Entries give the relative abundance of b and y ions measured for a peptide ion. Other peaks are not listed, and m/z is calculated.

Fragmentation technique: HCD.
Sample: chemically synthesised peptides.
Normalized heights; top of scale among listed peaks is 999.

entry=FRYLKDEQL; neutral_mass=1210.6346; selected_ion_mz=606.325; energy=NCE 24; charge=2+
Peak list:
132.1019 = 30 <y1>,
260.1605 = 230 <y2>,
304.1768 = 150 <b2>,
389.2031 = 110 <y3>,
412.2267 = 50 <b6++>,
467.2401 = 50 <b3>,
476.7480 = 100 <b7++>,
504.2300 = 80 <y4>,
540.7773 = 999 <b8++>,
580.3242 = 470 <b4>,
632.3250 = 130 <y5>,
708.4191 = 320 <b5>,
745.4091 = 30 <y6>,
823.4461 = 280 <b6>,
908.4724 = 100 <y7>,
952.4887 = 370 <b7>

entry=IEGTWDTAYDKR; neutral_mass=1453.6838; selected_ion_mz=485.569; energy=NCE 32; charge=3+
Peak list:
152.1106 = 10 <y2++>,
175.1190 = 220 <y1>,
243.1339 = 300 <b2>,
291.1557 = 30 <y4++>,
300.1554 = 30 <b3>,
303.2139 = 999 <y2>,
326.6743 = 40 <y5++>,
377.1981 = 100 <y6++>,
418.2408 = 140 <y3>,
434.7116 = 90 <y7++>,
527.7513 = 300 <y8++>,
578.2751 = 110 <y9++>,
581.3042 = 350 <y4>,
606.7858 = 360 <y10++>,
652.3413 = 400 <y5>,
671.3071 = 160 <y11++>,
702.3093 = 10 <b6>,
753.3890 = 579 <y6>,
868.4159 = 669 <y7>,
1054.4952 = 190 <y8>,
1155.5430 = 10 <y9>

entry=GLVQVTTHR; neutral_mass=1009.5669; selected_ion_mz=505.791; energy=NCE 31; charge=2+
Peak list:
171.1128 = 330 <b2>,
175.1190 = 160 <y1>,
270.1812 = 190 <b3>,
307.1745 = 10 <y5++>,
312.1779 = 80 <y2>,
371.2037 = 110 <y6++>,
398.2398 = 80 <b4>,
413.2256 = 150 <y3>,
420.7379 = 240 <y7++>,
477.2800 = 30 <y8++>,
497.3082 = 20 <b5>,
514.2732 = 749 <y4>,
613.3416 = 919 <y5>,
741.4002 = 999 <y6>,
840.4686 = 290 <y7>

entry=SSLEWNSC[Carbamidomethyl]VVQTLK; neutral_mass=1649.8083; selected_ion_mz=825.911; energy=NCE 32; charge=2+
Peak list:
147.1128 = 190 <y1>,
175.0713 = 140 <b2>,
260.1969 = 120 <y2>,
288.1554 = 190 <b3>,
361.2445 = 310 <y3>,
417.1980 = 390 <b4>,
467.7549 = 20 <y8++>,
489.3031 = 430 <y4>,
588.3715 = 400 <y5>,
603.2773 = 110 <b5>,
617.8161 = 30 <y10++>,
687.4399 = 180 <y6>,
717.3203 = 40 <b6>,
804.3522 = 20 <b7>,
847.4706 = 360 <y7>,
934.5026 = 749 <y8>,
1048.5455 = 999 <y9>,
1063.4513 = 20 <b9>,
1234.6249 = 869 <y10>,
1363.6675 = 270 <y11>,
1476.7516 = 20 <y12>

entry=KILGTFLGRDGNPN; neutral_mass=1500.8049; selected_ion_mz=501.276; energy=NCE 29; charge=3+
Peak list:
133.0608 = 110 <y1>,
230.1135 = 709 <y2>,
242.1863 = 50 <b2>,
355.2704 = 30 <b3>,
493.8109 = 20 <b9++>,
513.3395 = 60 <b5>,
551.3244 = 10 <b10++>,
579.8351 = 70 <b11++>,
636.8566 = 999 <b12++>,
660.4079 = 130 <b6>,
685.3830 = 20 <b13++>,
729.3275 = 60 <y7>,
842.4115 = 10 <y8>